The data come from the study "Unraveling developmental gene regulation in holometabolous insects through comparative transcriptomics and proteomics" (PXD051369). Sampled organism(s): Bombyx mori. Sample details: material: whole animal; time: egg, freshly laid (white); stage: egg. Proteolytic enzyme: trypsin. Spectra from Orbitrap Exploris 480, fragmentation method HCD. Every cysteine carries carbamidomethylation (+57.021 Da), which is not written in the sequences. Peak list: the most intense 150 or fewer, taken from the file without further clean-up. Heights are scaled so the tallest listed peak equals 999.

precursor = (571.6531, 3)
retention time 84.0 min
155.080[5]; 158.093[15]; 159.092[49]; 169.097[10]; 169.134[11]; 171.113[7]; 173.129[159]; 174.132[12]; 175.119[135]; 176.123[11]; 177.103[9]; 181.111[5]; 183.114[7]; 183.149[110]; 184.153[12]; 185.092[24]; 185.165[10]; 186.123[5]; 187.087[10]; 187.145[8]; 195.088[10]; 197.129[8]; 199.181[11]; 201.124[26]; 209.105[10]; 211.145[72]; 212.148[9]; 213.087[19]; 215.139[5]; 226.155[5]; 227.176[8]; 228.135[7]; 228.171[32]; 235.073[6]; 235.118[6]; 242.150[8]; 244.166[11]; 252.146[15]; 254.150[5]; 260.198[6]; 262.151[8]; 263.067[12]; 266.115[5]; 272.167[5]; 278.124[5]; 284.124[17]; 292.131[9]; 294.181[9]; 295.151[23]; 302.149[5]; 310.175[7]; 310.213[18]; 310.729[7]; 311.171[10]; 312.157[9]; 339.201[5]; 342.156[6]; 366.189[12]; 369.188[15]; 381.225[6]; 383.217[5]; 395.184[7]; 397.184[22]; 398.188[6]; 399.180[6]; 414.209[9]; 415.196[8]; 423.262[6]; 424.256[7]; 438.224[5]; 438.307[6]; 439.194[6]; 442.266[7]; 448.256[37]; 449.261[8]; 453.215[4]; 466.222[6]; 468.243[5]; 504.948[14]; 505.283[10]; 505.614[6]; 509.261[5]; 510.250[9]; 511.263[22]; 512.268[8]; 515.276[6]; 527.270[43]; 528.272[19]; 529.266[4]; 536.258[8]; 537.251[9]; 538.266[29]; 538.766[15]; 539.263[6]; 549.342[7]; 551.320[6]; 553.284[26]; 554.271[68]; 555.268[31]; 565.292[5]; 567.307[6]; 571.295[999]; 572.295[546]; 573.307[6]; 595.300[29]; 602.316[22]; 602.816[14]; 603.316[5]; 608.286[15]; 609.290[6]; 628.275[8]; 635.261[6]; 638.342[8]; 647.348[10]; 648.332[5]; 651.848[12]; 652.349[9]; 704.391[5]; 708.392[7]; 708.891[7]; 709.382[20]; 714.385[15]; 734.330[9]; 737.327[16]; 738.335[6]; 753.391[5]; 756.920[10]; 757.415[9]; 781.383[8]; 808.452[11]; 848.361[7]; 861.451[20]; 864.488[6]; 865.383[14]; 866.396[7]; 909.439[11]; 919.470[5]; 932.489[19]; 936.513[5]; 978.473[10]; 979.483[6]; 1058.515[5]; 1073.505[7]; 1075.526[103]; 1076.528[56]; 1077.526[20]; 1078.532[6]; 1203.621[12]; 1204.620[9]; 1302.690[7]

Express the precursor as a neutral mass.
1711.937 Da = 3 × (m/z − 1.00728).

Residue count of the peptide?
The peptide has 15 residues.

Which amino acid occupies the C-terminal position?
Lysine [K].

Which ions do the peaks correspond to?
- 294.18: y2 +FK
- 448.26: y4 +PG
- 608.29: y5 +C
- 737.33: y6 +E
- 865.38: y7 +Q
- 978.47: y8 +L
- 1075.53: y9 +P
- 538.27: y9^2
- 1203.62: y10 +K
- 602.32: y10^2
- 1302.69: y11 +V
- 651.85: y11^2
- 708.39: y12^2 +I
- 756.92: y13^2 +P
- 504.95: y13^3
- 201.12: b2 +SL
- 848.36: y7-17
- 529.27: y9-18^2
- 183.11: b2-18
- 173.13: a2
- 302.15: internal-PGF
- 310.21: internal-PIV
- 339.20: internal-PLQ
- 438.31: internal-PIVK
- 468.24: internal-PLQE
- 628.28: internal-PLQEC
- 174.13: a2+i
- 449.26: y4+i
- 505.28: y13^3+i
- 505.61: y13^3+2i
- 538.77: y9^2+i
- 539.26: y9^2+2i
- 602.82: y10^2+i
- 603.32: y10^2+2i
- 609.29: y5+i
- 652.35: y11^2+i
- 708.89: y12^2+i
- 738.34: y6+i
- 979.48: y8+i
- 1076.53: y9+i
- 1077.53: y9+2i
- 1078.53: y9+3i
- 1204.62: y10+i

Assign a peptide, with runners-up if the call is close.
SLPIVKPLQECPGFK (99%)